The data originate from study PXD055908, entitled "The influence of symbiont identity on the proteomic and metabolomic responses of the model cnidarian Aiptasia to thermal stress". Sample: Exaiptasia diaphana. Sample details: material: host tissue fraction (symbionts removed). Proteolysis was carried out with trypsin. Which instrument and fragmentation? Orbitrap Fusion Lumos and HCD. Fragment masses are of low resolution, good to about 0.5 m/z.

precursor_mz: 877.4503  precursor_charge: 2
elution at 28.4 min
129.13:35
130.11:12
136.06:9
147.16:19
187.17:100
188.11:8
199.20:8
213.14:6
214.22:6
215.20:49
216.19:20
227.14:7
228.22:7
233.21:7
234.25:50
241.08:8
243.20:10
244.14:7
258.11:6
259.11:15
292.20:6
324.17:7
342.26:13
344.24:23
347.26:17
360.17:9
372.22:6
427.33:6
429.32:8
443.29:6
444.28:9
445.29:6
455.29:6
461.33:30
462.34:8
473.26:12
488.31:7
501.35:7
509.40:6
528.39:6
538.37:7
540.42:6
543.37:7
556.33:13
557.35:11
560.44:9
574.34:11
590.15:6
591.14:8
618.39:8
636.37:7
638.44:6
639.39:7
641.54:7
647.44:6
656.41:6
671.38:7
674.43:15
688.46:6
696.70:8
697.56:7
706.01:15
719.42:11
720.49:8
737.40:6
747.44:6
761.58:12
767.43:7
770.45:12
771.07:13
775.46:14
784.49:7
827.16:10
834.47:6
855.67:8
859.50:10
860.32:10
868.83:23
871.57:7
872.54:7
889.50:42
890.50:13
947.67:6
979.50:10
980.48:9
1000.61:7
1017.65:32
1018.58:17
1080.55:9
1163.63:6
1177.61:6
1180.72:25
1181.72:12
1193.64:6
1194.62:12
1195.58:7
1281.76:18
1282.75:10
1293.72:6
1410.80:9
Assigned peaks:
147.16 → y1 +K
234.25 → y2 +S
347.26 → y3 +L
461.33 → y4 +N
560.44 → y5 +V
674.43 → y6 +N
775.46 → y7 +T
889.50 → y8 +N
1017.65 → y9 +K
509.40 → y9^2
1180.72 → y10 +Y
1281.76 → y11 +T
641.54 → y11^2
1410.80 → y12 +E
706.01 → y12^2
770.45 → y13^2 +E
827.16 → y14^2 +L
215.20 → b2 +TL
344.24 → b3 +E
473.26 → b4 +E
574.34 → b5 +T
737.40 → b6 +Y
979.50 → b8 +KN
1080.55 → b9 +T
1194.62 → b10 +N
1293.72 → b11 +V
129.13 → y1-H2O
443.29 → y4-H2O
444.28 → y4-NH3
543.37 → y5-NH3
656.41 → y6-H2O
871.57 → y8-H2O
872.54 → y8-NH3
1000.61 → y9-NH3
1163.63 → y10-NH3
455.29 → b4-H2O
556.33 → b5-H2O
719.42 → b6-H2O
1177.61 → b10-NH3
187.17 → a2
868.83 → parent-H2O^2
136.06 → immonium Y
462.34 → y4+i
890.50 → y8+i
1018.58 → y9+i
1181.72 → y10+i
1195.58 → b10+i
1282.75 → y11+i
Putative peptide: TLEETYKNTNVNLSK, 99%
Monoisotopic mass: 1752.8894 Da
Precursor mass error: -1.9 ppm
Explained intensity: 66%
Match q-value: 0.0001
Organism: Exaiptasia diaphana
Neutral mass: 1752.886 Da